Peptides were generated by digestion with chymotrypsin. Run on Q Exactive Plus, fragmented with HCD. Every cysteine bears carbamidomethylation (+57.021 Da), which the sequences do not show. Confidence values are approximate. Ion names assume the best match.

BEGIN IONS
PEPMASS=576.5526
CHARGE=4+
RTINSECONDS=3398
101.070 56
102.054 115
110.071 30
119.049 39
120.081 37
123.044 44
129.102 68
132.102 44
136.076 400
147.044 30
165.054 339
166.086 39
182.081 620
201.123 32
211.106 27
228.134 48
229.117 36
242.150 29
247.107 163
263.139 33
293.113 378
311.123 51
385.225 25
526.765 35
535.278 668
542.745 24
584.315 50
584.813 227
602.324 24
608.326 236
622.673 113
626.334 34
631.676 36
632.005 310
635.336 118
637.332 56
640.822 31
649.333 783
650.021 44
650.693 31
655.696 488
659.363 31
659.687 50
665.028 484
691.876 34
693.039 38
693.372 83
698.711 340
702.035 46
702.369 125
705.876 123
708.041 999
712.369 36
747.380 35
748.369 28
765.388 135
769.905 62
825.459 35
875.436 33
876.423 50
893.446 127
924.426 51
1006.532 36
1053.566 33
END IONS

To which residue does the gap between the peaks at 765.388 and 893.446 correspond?
Gap of 128.058 observed, consistent with residue mass 128.059 for glutamine (Q).

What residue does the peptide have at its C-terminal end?
Y, that is, tyrosine.

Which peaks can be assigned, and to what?
182.081: y1+ +Y, 311.123: y2+ +E, 637.332: y5+ +RAV, 765.388: y6+ +Q, 893.446: y7+ +Q, 1006.532: y8+ +L, 385.225: b7++, 535.278: b10++ +NAD, 584.813: b11++ +V, 649.333: b12++ +E, 705.876: b13++ +L, 769.905: b14++ +Q, 608.326: b16+++ +QR, 632.005: b17+++ +A, 665.028: b18+++ +V, 708.041: b19+++ +E, 293.113: y2-H2O+, 747.380: y6-H2O+, 748.369: y6-NH3+, 875.436: y7-H2O+, 876.423: y7-NH3+, 526.765: b10-NH3++, 640.822: b12-NH3++, 201.123: internal VE-CO, 211.106: internal VE-H2O, 229.117: internal VE, 242.150: internal QL, 101.070: imm Q, 102.054: imm E, 136.076: imm Y

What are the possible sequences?
RAGSQLRNADVELQQRAVEY
ID confidence: 0.99